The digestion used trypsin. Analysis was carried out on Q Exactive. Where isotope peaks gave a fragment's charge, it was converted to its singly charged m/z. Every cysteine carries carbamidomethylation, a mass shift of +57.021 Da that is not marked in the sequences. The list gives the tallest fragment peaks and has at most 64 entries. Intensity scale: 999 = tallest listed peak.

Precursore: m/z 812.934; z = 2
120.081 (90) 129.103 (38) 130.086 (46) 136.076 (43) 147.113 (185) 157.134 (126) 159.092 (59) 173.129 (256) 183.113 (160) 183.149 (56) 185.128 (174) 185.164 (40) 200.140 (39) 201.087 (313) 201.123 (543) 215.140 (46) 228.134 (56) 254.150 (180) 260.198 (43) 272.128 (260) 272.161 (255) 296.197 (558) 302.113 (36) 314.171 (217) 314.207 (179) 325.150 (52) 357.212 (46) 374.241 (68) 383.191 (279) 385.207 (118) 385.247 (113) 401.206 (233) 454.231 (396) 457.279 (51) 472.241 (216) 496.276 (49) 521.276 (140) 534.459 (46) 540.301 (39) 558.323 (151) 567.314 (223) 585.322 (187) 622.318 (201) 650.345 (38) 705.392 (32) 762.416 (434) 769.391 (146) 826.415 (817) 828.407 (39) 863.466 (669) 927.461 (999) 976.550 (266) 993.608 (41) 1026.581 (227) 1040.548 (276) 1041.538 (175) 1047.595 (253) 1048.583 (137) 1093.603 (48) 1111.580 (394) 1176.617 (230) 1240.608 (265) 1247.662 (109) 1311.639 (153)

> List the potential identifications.
ISLAEALTGFTM[+15.9949]NIK
How sure: firm, 99%

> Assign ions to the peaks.
y1+ 147.113
y2+ 260.198
y3+ 374.241
y4+ 521.276
y5+ 622.318
y6+ 769.391
y7+ 826.415
y8+ 927.461
y9+ 1040.548
y10+ 1111.580
y11+ 1240.608
b2+ 201.123
b3+ 314.207
b4+ 385.247
b6+ 585.322
y1-H2O+ 129.103
y1-NH3+ 130.086
y3-NH3+ 357.212
y4-CH4SO+ 457.279
y5-CH4SO+ 558.323
y6-CH4SO+ 705.392
y7-CH4SO+ 762.416
y8-CH4SO+ 863.466
y9-CH4SO+ 976.550
y12-CH4SO+ 1247.662
b2-H2O+ 183.113
b3-H2O+ 296.197
b5-H2O+ 496.276
b6-H2O+ 567.314
a2+ 173.129
internal-LA-CO 157.134
internal-LA 185.128
internal-NI-CO 200.140
internal-AE 201.087
internal-LT 215.140
internal-NI 228.134
internal-SLA-H2O 254.150
internal-SLA 272.161
internal-LAE 314.171
internal-LAEA 385.207
internal-SLAE 401.206
Imm-F 120.081

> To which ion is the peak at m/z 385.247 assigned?
That's b4+ at m/z 385.247, in other words the first 4 residues (ISLA), charge 1+.